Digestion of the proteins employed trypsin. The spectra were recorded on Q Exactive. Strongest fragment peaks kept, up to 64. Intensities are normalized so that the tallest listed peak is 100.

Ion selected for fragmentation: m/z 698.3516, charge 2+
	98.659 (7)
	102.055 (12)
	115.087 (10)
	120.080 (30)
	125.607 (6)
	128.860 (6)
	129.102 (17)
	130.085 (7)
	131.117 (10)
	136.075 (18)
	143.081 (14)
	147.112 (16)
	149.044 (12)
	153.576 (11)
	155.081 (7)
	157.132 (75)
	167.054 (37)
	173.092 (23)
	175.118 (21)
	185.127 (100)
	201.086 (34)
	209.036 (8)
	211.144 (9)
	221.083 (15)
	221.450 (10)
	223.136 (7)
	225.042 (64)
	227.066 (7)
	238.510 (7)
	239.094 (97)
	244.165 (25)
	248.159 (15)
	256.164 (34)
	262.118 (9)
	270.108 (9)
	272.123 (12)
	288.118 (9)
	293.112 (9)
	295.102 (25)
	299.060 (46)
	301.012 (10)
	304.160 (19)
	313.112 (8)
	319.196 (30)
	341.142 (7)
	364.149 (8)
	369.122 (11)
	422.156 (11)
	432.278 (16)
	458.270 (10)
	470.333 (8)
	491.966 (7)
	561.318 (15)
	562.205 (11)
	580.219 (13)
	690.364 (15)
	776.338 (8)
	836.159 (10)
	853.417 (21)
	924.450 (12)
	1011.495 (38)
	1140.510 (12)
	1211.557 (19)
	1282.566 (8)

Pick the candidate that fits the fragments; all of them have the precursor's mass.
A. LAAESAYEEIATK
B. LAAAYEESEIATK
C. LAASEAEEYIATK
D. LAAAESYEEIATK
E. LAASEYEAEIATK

Candidate A. The b and y ions that match come to 12 for A, 8 for B, 9 for C, 10 for D and 9 for E.

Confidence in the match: 0.99
Annotation:
  102.055 immonium E
  129.102 y1-18
  130.085 y1-17
  136.075 immonium Y
  147.112 y1
  157.132 a2
  185.127 b2
  248.159 y2
  256.164 b3
  270.108 int AES-18
  272.123 int AAE
  288.118 int AES
  319.196 y3
  364.149 int AYE
  422.156 int YEE
  432.278 y4
  561.318 y5
  690.364 y6
  853.417 y7
  924.450 y8
  1011.495 y9
  1211.557 y11